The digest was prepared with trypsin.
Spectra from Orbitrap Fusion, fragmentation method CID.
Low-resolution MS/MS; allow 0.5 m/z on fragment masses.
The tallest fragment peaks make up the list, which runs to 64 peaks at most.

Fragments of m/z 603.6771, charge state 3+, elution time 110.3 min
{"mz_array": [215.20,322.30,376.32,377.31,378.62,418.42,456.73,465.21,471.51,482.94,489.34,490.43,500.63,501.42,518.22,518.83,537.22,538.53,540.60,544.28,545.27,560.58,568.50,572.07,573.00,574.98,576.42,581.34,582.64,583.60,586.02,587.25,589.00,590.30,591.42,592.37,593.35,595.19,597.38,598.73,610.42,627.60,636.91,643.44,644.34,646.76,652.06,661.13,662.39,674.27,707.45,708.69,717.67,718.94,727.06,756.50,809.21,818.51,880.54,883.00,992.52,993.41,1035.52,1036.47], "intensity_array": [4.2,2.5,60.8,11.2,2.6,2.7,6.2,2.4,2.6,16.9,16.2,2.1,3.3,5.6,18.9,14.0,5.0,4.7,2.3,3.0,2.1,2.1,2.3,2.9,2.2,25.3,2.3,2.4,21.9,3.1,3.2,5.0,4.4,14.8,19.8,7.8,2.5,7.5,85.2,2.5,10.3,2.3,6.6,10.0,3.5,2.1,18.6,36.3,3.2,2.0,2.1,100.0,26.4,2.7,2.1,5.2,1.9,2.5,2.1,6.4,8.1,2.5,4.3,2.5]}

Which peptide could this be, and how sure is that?
(tmt)-AAGDYQEALATLK(tmt) 99%

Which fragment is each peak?
376.32 is y1; 377.31 is y1 13C; 482.94 is b7^2; 489.34 is y2; 490.43 is y2 13C; 518.22 is b8^2; 544.28 is b4; 574.98 is b9^2; 590.30 is y3; 610.42 is b10^2; 643.44 is y4-H2O; 652.06 is b11-H2O^2; 661.13 is b11^2 or y4; 707.45 is b5; 708.69 is b12-H2O^2; 717.67 is b12^2; 756.50 is y5-H2O; 1035.52 is b8; 1036.47 is b8 13C

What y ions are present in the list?
y1, y2 and y3.

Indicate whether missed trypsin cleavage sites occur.
It has none.